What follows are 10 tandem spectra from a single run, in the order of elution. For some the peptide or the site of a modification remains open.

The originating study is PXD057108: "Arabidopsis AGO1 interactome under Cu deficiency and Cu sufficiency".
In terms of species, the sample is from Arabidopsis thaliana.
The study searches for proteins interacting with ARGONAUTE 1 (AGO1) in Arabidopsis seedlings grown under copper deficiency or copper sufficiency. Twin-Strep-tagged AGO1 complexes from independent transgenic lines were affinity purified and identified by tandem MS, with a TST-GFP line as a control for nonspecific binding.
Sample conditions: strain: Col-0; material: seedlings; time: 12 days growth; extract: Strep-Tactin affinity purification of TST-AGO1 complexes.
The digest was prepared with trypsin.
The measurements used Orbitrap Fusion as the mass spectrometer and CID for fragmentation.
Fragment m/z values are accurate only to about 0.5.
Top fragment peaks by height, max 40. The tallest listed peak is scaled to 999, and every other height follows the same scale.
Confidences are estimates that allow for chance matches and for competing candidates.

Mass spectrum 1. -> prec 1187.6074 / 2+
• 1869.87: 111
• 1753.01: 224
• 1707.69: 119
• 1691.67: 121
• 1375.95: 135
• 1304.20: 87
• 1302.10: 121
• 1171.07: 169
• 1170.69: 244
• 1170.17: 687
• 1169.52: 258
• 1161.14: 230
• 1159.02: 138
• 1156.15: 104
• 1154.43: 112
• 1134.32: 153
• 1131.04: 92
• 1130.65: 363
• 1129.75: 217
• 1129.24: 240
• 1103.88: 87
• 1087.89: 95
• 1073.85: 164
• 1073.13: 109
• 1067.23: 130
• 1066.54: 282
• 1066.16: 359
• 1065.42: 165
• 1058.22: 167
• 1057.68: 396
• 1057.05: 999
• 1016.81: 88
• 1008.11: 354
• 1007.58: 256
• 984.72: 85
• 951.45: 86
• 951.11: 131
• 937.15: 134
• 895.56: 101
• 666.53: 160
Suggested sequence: QLHQDHNQQQFSSEPILVPK via the M+1 peak (low)
Annotated peaks:
m/z 1057.68: y_18-H2O++
m/z 1066.54: y_18++
m/z 1129.75: b_9
m/z 666.53: y_6
m/z 1707.69: b_14

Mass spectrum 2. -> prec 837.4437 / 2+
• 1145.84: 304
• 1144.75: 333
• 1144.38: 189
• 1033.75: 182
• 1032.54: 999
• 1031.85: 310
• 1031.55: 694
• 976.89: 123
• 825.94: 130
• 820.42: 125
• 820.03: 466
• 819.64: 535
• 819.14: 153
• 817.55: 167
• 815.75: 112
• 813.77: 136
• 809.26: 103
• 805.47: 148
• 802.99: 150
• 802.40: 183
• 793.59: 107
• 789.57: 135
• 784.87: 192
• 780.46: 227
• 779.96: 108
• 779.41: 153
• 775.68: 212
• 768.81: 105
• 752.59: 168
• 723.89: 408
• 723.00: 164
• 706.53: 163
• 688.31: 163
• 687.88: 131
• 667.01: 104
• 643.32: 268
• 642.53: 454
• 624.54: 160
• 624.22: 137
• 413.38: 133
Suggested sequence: GIETKLPEVVNC[+57.0215]SAR via the M+1 peak (medium)
Annotated peaks:
m/z 1031.55: y_9
m/z 642.53: b_6
m/z 1144.75: y_10
m/z 1145.84: y_10 13C
m/z 706.53: y_6
m/z 624.54: b_6-H2O
m/z 805.47: y_7

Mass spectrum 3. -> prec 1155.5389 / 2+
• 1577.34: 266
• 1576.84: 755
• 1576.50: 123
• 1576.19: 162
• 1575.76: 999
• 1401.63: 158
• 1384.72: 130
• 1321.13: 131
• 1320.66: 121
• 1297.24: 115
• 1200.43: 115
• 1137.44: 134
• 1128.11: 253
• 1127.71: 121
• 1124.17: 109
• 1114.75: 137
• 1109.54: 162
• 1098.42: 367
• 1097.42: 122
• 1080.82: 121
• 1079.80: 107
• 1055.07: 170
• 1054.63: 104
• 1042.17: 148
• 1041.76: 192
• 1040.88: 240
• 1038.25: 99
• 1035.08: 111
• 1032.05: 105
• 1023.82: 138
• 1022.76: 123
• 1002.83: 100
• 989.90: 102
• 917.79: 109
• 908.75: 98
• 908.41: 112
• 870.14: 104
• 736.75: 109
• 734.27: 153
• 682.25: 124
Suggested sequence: NSSMNSIPSAGVQQPNGSFSSGR via the M+1 peak (low)
Annotated peaks:
m/z 1575.76: y_16
m/z 1098.42: y_22++
m/z 1401.63: b_14
m/z 734.27: b_7
m/z 1384.72: b_14-NH3
m/z 1320.66: y_13
m/z 908.41: y_9
m/z 1054.63: y_21++

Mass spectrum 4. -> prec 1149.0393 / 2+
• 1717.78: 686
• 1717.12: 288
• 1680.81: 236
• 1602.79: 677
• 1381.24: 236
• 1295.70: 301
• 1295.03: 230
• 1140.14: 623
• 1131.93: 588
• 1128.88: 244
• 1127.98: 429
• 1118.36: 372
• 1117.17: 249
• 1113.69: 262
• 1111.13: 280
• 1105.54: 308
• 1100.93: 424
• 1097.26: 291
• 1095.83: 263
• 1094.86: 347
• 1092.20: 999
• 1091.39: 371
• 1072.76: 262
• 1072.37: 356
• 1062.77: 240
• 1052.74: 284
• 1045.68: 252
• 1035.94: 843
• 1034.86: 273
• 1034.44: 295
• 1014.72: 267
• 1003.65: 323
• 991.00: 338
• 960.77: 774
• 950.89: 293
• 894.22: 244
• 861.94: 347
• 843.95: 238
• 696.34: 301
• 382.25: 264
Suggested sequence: DGSHLAN[+0.9840]GSANGLVGNNSEPVMR (very low); alternatively DGSHLANGSAN[+0.9840]GLVGNNSEPVMR (very low)
These differ only in where the modification sits.
Annotated peaks for the leading candidate:
m/z 1140.14: p-H2O++
m/z 1003.65: y_9
m/z 696.34: b_7
m/z 1717.12: y_17

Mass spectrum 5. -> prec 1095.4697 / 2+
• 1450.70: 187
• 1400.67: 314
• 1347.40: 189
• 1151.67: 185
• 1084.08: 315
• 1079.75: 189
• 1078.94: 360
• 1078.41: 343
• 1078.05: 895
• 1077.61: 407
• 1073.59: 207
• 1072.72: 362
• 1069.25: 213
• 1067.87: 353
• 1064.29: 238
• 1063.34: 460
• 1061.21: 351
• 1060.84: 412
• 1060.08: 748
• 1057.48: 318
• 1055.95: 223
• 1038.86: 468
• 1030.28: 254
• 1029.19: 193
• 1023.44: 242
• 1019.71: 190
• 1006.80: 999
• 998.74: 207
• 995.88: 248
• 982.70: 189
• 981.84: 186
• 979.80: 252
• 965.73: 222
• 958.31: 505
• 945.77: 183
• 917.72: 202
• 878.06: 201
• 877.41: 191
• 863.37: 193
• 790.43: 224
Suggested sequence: unassigned

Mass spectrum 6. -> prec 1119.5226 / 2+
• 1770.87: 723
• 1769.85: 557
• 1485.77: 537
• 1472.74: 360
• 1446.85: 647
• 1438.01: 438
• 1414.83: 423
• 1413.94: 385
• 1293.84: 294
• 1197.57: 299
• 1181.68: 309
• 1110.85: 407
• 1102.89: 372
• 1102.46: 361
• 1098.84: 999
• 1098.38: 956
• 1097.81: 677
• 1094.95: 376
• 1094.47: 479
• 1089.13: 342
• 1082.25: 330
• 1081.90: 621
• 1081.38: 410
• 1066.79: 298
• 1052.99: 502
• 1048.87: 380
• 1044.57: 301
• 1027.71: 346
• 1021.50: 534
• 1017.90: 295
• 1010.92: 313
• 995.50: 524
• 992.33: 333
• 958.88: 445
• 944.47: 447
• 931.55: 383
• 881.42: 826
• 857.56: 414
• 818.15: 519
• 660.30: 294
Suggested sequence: unidentified

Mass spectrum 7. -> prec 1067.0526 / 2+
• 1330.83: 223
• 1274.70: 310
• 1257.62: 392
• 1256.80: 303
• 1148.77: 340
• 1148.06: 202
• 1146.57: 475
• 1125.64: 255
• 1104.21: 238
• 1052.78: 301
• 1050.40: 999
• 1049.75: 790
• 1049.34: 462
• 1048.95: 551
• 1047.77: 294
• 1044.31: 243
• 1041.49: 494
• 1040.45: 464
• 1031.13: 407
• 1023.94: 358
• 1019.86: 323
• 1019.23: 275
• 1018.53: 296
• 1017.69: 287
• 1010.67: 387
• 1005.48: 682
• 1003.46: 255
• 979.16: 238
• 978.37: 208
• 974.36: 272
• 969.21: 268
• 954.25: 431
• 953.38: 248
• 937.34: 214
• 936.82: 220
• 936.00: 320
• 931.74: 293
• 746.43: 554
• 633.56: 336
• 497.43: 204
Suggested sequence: IFVEELGAQESALLNC[+71.0371]TPK (very low)
Annotated peaks:
m/z 746.43: y_6
m/z 1146.57: y_10
m/z 1257.62: b_12-NH3 or y_11-NH3
m/z 1010.67: y_18++
m/z 1274.70: y_11
m/z 1017.69: y_9
m/z 937.34: y_17++

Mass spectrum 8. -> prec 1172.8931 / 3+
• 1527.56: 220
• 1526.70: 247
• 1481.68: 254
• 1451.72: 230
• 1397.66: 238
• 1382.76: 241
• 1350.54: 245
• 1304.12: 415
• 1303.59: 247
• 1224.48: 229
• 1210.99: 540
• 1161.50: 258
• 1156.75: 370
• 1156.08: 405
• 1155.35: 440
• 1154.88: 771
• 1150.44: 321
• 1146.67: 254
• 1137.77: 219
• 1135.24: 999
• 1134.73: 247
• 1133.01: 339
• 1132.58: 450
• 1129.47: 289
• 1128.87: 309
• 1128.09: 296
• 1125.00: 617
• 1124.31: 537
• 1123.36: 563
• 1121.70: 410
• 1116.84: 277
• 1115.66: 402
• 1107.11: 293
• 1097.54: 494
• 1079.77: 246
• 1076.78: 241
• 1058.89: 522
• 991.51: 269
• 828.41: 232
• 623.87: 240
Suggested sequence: WNYDGSSTGQAPGEDSEVILYPQAIFRDPFR via the M+1 peak (very low)
Annotated peaks:
m/z 1210.99: y_21++
m/z 1150.44: b_11-NH3
m/z 1526.70: y_28++
m/z 1303.59: b_13-H2O or y_23++
m/z 623.87: y_10++
m/z 1397.66: y_25++

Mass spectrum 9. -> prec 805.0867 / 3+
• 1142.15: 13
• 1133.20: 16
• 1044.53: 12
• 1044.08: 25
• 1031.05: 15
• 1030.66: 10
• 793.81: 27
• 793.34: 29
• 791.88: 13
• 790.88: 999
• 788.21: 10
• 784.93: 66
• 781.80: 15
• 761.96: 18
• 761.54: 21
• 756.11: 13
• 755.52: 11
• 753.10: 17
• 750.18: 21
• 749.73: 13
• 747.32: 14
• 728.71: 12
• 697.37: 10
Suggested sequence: unassigned

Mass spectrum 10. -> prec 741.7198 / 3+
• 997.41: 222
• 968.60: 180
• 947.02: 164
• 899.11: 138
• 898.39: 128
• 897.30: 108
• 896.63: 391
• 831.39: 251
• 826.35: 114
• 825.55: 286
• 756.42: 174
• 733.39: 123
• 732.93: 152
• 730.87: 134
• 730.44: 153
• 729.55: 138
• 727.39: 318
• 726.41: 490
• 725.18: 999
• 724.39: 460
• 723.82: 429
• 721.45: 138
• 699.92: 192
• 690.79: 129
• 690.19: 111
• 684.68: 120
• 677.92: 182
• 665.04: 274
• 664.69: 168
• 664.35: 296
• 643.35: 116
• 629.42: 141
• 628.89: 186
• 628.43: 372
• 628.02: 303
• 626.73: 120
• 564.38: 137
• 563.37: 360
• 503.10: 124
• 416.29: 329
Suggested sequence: TETPLDVLVC[+71.0371]NAAVYFPTAK (medium)
Annotated peaks:
m/z 726.41: y_6
m/z 896.63: y_8
m/z 628.43: y_11++
m/z 563.37: y_5
m/z 416.29: y_4
m/z 664.35: b_12++
m/z 825.55: y_7
m/z 997.41: y_18++
m/z 699.92: b_13++
m/z 677.92: y_12++
m/z 968.60: b_9
m/z 756.42: b_7
m/z 564.38: y_5 13C